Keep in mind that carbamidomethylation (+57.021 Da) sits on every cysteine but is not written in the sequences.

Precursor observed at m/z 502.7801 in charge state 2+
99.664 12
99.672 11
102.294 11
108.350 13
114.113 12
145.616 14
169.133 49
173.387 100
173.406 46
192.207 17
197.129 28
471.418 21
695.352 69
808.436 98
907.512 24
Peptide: PVLGQFTSR 0.85
Mods: none; Molecular formula: C45H73N13O13; Monoisotopic mass: 1003.5451 Da; Precursor mass error: +0.6 ppm; Matched intensity: 51%; Backbone bonds with an ion: 3 of 8; Taxon: Ferrimicrobium acidiphilum; Measured neutral mass: 1003.546 Da; Residues whose order the peaks leave open: G4-R9
Annotation:
169.133  a2
197.129  b2
695.352  y6
808.436  y7
907.512  y8

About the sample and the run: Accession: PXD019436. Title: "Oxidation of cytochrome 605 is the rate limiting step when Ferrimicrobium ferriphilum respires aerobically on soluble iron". Organism(s): Ferrimicrobium acidiphilum DSM 19497. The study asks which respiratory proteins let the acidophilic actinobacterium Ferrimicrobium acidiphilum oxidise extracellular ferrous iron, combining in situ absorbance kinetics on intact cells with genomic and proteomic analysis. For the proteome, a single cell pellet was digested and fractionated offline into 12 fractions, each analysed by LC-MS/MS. Recorded for this sample: run type: fraction series; strain: DSM 19497; material: cells; fraction: basic reverse phase fraction 12. Digest: trypsin. Mass spectrometer Orbitrap Fusion, fragmentation HCD.